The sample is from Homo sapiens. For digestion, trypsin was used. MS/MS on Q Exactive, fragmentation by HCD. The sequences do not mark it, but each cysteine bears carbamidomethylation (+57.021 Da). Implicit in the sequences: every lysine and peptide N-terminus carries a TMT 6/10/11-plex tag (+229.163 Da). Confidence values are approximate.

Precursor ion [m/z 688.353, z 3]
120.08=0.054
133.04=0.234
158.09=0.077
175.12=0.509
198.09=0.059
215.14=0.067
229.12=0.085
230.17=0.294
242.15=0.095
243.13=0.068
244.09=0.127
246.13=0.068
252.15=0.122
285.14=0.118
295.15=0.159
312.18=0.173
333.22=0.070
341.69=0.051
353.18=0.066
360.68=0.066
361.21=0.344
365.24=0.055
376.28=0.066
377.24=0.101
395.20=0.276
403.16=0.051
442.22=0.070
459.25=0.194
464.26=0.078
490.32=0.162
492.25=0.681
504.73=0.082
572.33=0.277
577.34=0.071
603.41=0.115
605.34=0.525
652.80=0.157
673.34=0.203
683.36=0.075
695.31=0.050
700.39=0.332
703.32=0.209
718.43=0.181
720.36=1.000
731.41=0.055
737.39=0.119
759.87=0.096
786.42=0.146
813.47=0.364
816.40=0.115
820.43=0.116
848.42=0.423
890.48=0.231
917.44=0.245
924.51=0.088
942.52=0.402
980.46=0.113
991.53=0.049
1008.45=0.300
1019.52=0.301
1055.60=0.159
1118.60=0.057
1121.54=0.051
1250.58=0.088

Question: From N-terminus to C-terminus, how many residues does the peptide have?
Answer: The peptide has 14 residues.

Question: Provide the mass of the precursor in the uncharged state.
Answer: In daltons, 2062.037, from (m/z − 1.00728) × 3.

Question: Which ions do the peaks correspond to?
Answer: 120.08 is F immonium; 133.04 is C(cam) immonium; 158.09 is y1-NH3; 175.12 is y1; 215.14 is LE-CO internal; 229.12 is LD internal; 230.17 is intact tag; 242.15 is LQ internal; 243.13 is LE internal; 244.09 is DQ internal; 285.14 is FH internal; 295.15 is y2-NH3; 312.18 is y2; 333.22 is a1; 361.21 is b1; 403.16 is CLE internal; 442.22 is y3-NH3; 459.25 is y3; 464.26 is a2; 492.25 is b2; 572.33 is y4; 577.34 is a3; 605.34 is b3; 683.36 is y5-NH3; 700.39 is y5; 720.36 is b4; 813.47 is y6; 820.43 is a5; 848.42 is b5; 924.51 is y7-H2O; 942.52 is y7; 980.46 is a6; 1008.45 is b6; 1055.60 is y8; 1121.54 is b7; 1250.58 is b8

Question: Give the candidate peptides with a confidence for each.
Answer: MMLDQCLELQLFHR - firm

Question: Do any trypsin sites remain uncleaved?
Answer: The peptide contains none.